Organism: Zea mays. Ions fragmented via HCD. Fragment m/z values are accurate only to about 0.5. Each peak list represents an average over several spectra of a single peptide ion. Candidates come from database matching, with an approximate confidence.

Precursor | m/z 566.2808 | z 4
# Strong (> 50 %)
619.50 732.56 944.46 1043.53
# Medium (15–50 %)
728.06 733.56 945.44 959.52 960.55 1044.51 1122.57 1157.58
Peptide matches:
- NYYHDNHVIQDMLVPLYK: highly likely
Monoisotopic mass: 2261.0939 Da
Intensity explained: 74%
Order taken from the database: N1-H7, I9-M12, V14-K18
Identified fragments: y5 = 619.50 | y6 = 732.56 | y6 13C = 733.56 | b7 = 944.46 | b7 13C = 945.44 | b8 = 1043.53 | b8 13C = 1044.51